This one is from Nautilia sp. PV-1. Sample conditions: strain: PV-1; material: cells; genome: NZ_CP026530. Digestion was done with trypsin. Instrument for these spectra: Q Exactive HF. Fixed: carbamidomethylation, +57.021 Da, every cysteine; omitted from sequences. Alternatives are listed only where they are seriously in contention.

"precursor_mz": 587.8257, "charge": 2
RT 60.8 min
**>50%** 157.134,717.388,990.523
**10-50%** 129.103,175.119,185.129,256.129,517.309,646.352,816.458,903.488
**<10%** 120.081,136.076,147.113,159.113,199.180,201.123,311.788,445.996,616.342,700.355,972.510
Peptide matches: {"AISSVAEQTIR": "99%"}
Modifications: none; Chemical formula: C49H87N15O18; Precursor mass error: +1.3 ppm; Explained intensity: 82%; Cleavages seen: 7 of 10; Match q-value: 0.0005; Source protein: histidine kinase (NAMH_0362, B9L827); Position in protein: 293-303; Measured neutral mass: 1173.637 Da
Peak identities: {"a2": 157.134, "y1": 175.119, "b2": 185.129, "int IS": 201.123, "y4": 517.309, "y5": 646.352, "y6": 717.388, "y7": 816.458, "y8": 903.488, "y9-H2O": 972.510, "y9": 990.523}